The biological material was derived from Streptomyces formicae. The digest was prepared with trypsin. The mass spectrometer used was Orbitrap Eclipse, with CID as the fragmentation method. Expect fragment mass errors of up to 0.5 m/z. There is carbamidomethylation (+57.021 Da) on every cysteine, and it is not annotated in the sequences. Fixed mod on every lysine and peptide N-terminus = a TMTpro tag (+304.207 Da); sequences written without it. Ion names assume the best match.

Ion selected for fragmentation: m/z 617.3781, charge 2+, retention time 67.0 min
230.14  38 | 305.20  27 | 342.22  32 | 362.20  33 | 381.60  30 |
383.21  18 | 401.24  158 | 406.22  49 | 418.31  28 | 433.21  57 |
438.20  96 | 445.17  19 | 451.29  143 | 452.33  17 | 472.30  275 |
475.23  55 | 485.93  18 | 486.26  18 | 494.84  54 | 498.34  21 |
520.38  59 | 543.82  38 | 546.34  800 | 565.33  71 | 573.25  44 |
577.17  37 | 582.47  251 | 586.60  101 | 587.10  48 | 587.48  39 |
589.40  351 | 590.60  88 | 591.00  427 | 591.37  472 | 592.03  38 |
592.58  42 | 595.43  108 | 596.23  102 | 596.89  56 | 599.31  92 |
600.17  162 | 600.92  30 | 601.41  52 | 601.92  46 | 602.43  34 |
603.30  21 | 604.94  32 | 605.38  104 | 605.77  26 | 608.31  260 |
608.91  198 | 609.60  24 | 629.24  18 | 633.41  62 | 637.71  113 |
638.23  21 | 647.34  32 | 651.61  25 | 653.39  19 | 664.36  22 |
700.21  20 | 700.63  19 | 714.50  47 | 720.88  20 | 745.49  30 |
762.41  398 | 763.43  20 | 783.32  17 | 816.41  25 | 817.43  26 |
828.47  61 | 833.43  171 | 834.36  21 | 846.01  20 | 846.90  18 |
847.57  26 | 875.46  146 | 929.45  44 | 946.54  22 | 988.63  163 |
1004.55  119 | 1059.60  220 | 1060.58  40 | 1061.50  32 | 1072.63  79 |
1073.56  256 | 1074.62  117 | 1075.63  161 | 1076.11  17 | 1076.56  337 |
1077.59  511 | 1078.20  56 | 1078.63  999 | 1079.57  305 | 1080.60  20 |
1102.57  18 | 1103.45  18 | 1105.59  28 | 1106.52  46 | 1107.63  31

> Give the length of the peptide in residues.
Its length is 8 residues.

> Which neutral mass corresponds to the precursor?
By the relation M = (m/z − 1.00728) × 2, M is 1232.742 Da.

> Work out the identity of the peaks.
342.22  y3-NH3+
406.22  b1+
472.30  y4+
520.38  b2+
605.38  a3+
608.31  precursor-H2O++
633.41  b3+
714.50  y6+
762.41  b4+
763.43  b4+ M+1
828.47  y7+
875.46  b5+
988.63  b6+
1059.60  b7+
1060.58  b7+ M+1

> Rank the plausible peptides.
TNIELLAR, very strong

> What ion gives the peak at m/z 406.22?
m/z 406.22 is due to b1+, that is, the first residue (T), charge 1+.

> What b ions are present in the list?
b1, b2, b3, b4, b5, b6 and b7.